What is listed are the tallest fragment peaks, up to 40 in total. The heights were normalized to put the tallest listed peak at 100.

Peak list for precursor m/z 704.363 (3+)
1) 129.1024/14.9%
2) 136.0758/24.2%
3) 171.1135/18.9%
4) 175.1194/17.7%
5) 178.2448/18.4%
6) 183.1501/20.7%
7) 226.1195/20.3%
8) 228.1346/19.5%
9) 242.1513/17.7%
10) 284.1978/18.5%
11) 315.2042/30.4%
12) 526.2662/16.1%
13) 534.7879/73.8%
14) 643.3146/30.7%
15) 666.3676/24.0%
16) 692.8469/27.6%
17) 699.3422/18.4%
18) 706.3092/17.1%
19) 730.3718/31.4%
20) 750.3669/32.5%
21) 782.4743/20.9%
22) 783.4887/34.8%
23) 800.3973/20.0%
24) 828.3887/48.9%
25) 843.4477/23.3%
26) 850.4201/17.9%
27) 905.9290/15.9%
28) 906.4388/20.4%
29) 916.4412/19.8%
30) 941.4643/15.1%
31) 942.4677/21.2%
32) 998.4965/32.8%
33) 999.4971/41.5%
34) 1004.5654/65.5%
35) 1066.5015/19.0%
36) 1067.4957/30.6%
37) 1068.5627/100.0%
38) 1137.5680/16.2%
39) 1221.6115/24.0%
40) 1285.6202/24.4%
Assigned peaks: 175.12 = y1 +R, 730.37 = y6, 843.45 = y7 +L, 1068.56 = y9 +PQ, 534.79 = y9++, 1285.62 = y11 +GC(cam), 643.31 = y11++, 692.85 = y12++ +V, 750.37 = y13++ +D, 850.42 = y15++ +TV, 999.50 = y18++ +GLQ, 171.11 = b2 +LG, 284.20 = b3 +L, 666.37 = y6-CH4SO, 1004.57 = y9-CH4SO, 526.27 = y9-NH3++, 905.93 = y16-NH3++, 226.12 = int(PQ), 242.15 = int(LQ), 906.44 = y16-NH3++ M+1
Candidate sequences: {"LGLQTVDVGC(cam)PQLAM(ox)HSIR": "99%"}
Modified residues: carbamidomethylation on C10 and oxidation on M15 | Theoretical neutral mass: 2110.0663 Da | Explained intensity: 58% | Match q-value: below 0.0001 | Protein match: Aspartyl aminopeptidase (dnpp-1, Q19087) | Residues: 422-440 | Species: Caenorhabditis elegans | Neutral mass: 2110.067 Da | Order taken from the database: T5-V6, G9-C10, P11-Q12, A14-I18
Probable co-eluting peptide: RLDGEQEIGVETPIGTVPAK (3+), giving 315.20 = y3, 699.34 = b6, 828.39 = b7, 998.50 = b9

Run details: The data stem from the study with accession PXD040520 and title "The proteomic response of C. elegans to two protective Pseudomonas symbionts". The sample was prepared from Caenorhabditis elegans. The sample: material: whole body; genotype: wild type; treatment: Escherichia coli OP50 (control); time: 12 h post L4 (young adult); medium: peptone-free medium plates. Digested with trypsin. Mass spectrometer: Orbitrap Fusion Lumos. Fragmentation method: HCD.